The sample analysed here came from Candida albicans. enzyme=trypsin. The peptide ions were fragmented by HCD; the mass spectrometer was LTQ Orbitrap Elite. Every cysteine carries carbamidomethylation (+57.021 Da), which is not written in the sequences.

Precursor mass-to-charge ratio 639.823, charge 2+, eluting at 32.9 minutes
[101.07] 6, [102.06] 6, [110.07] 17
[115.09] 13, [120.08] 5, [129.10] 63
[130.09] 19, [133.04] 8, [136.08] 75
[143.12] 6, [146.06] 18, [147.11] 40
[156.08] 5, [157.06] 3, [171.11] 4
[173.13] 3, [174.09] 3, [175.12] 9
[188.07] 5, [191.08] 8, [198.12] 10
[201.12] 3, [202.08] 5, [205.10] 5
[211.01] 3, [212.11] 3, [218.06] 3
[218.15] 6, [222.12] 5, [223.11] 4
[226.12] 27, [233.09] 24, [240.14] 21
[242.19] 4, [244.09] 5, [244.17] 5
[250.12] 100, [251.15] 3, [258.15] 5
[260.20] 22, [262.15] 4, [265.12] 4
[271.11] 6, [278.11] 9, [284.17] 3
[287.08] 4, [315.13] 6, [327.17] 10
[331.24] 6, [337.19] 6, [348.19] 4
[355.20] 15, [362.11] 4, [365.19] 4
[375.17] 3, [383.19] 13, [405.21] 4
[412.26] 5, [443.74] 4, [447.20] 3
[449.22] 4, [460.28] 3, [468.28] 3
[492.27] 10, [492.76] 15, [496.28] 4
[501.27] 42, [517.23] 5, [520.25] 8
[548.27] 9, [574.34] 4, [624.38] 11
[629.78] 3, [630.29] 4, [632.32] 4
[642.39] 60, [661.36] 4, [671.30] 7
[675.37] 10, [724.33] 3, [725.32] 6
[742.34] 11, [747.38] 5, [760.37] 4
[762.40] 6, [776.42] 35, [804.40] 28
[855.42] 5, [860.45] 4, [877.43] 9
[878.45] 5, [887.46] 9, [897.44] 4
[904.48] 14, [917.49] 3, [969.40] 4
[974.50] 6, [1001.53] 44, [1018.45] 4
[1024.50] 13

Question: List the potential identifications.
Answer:
1. NYPQTTNEAIK [0.99]

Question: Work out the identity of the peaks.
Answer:
250.12 → a2
136.08 → immonium Y
129.10 → y1-H2O
1001.53 → y9
501.27 → y9(2+)
147.11 → y1
776.42 → y7
226.12 → internal PQ
260.20 → y2
130.09 → y1-NH3
492.76 → y9-NH3(2+)
904.48 → y8
327.17 → internal PQT
492.27 → y9-H2O(2+)
198.12 → internal PQ-CO
675.37 → y6
887.46 → y8-NH3
278.11 → b2
671.30 → internal PQTTNE
331.24 → y3
101.07 → immonium Q
102.06 → immonium E
315.13 → internal NEA
244.09 → internal NE
443.74 → y8-H2O(2+)
242.19 → y2-H2O
460.28 → y4
375.17 → b3